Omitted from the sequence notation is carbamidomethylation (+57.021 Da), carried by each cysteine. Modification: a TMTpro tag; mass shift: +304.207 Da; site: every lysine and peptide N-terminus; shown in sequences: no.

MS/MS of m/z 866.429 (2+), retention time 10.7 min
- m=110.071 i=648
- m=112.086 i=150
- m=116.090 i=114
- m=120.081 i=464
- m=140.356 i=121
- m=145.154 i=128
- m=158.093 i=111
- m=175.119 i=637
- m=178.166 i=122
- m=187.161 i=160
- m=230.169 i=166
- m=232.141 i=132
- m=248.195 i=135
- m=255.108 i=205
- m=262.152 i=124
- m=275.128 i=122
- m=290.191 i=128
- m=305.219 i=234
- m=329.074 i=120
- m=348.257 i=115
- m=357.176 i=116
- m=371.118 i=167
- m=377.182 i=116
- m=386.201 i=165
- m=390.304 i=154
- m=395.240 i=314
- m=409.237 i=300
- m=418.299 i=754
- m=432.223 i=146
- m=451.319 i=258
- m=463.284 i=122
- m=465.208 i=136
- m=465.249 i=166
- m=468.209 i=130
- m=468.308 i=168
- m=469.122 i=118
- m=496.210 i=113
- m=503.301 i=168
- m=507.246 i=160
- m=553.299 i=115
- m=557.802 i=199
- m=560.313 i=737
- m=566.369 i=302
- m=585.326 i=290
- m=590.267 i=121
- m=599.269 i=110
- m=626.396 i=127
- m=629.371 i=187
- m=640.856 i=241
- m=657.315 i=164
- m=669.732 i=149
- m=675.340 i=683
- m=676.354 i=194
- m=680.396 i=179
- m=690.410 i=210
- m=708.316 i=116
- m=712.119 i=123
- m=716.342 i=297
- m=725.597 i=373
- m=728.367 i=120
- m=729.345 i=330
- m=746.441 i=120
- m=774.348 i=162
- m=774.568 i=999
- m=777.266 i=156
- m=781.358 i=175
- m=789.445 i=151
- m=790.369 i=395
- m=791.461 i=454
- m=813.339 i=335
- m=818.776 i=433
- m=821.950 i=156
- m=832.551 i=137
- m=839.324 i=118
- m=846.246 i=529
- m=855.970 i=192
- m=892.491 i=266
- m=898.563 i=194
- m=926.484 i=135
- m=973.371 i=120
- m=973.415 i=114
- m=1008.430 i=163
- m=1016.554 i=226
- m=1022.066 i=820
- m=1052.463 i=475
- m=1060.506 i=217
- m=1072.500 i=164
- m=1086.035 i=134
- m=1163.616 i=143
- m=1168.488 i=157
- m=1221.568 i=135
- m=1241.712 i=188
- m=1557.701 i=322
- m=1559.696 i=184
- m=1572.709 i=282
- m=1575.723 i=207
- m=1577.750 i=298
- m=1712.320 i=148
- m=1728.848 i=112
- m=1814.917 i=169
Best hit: IFDFDDDGTLNR
Confidence: 99%
Mods: only the fixed ones; Chemical formula: C70[13C]7H115N17[15N]2O26; Share of listed intensity explained: 22%; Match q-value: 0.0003; Protein: Calcium and integrin-binding protein 1 (CIB1, Q99828); Location: 114-125
Marked peaks: 175.12 = y1 | 503.30 = y4 | 560.31 = y5 | 675.34 = y6 | 790.37 = y7 | 1052.46 = y9 | 418.30 = b1 | 680.40 = b3 | 158.09 = y1-17 | 390.30 = a1 | 386.20 = internal-GTLN | 112.09 = immonium R-17 | 120.08 = immonium F

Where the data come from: The specimen is from Homo sapiens. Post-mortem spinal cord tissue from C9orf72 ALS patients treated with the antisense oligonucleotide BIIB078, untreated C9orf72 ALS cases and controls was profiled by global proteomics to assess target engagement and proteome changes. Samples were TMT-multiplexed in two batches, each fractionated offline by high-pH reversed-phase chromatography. Experimental condition: run type: fraction series; material: spinal cord tissue; extract: high-pH reversed-phase peptide fraction; fraction: 62. The peptides come from proteins digested with trypsin. Recorded with HCD fragmentation (instrument: Orbitrap Astral).